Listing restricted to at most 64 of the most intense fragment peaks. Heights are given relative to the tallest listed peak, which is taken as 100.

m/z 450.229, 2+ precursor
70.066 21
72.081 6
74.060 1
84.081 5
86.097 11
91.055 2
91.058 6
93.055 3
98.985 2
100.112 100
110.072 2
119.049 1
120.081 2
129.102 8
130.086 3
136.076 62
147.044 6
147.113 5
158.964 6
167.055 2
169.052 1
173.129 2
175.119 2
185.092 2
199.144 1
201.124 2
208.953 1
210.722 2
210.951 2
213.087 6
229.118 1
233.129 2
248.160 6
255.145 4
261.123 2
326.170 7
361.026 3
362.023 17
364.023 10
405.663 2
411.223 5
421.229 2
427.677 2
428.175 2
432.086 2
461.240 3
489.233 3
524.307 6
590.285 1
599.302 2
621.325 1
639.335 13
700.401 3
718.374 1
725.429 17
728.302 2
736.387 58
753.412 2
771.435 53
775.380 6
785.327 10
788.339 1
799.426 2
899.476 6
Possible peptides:
  YPDLYTK	99%
Mods: none
Theoretical neutral mass: 898.4436 Da
Explained intensity: 43%
Bonds covered: 6 of 6
Fragment ions: immonium P = 70.066, immonium T = 74.060, immonium K-17 = 84.081, immonium L/I = 86.097, y1-18 = 129.102, y1-17 = 130.086, immonium Y = 136.076, y1 = 147.113, a2 = 233.129, y2 = 248.160, b2 = 261.123, int(PDL) = 326.170, y3 = 411.223, a4 = 461.240, b4 = 489.233, y4 = 524.307, int(PDLYT) = 590.285, y5-18 = 621.325, y5 = 639.335, y6-18 = 718.374, y6 = 736.387

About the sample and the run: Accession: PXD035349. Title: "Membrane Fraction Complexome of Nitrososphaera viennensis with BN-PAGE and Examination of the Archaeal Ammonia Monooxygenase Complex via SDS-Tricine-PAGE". The sample originates from Nitrososphaera viennensis EN76. Conditions of this sample: strain: EN76; material: membrane fraction; medium: freshwater medium with ammonium chloride and pyruvate; setting: continuous bioreactor culture; extract: n-dodecyl-beta-D-maltoside solubilised membrane proteins, gel bands. Proteins were cut into peptides with trypsin. Acquired on Q Exactive HF. The peak lists were processed by MaxQuant, which moves fragments of known charge to their 1+ m/z.